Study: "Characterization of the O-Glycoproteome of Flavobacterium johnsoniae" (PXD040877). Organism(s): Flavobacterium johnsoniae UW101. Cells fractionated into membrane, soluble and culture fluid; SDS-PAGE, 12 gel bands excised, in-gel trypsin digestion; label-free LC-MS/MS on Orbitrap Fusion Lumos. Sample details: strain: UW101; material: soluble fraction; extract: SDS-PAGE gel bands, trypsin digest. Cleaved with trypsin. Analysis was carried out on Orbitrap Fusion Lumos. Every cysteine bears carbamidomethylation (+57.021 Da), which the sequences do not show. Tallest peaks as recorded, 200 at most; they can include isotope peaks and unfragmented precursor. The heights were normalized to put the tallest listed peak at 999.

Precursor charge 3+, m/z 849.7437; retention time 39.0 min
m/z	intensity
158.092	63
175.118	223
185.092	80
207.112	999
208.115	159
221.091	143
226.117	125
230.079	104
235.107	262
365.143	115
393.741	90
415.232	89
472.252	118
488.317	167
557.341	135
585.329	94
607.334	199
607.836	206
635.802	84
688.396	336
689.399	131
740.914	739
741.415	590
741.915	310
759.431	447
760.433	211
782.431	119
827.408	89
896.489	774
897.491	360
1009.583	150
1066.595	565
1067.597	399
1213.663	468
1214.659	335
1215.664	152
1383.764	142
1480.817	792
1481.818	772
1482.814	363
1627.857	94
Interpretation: SFYGTNSYM(+15.99)PGLFGLHAAETVIR [99%]
Modifications: oxidation on M9
Calculated monoisotopic mass: 2546.2264 Da
Explained intensity: 92%
Bond coverage: 12 of 22
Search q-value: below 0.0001
Observed mass: 2546.209 Da
Fragment ions: 175.118 y1+ +R | 488.317 y4+ +TVI | 688.396 y6+ +AE | 759.431 y7+ +A | 896.489 y8+ +H | 1009.583 y9+ +L | 1066.595 y10+ +G | 1213.663 y11+ +F | 607.334 y11++ | 1383.764 y13+ +GL | 1480.817 y14+ +P | 740.914 y14++ | 1627.857 y15+ +M(+15.99) | 235.107 b2+ +SF | 158.092 y1-NH3+ | 207.112 a2+ | 221.091 int(YG) | 365.143 int(NSY) | 415.232 int(PGLF) | 472.252 int(PGLFG) | 208.115 a2+ 13C | 607.836 y11++ 13C | 689.399 y6+ 13C | 741.415 y14++ 13C | 741.915 y14++ 13C2 | 760.433 y7+ 13C | 897.491 y8+ 13C | 1067.597 y10+ 13C | 1214.659 y11+ 13C | 1215.664 y11+ 13C2 | 1481.818 y14+ 13C | 1482.814 y14+ 13C2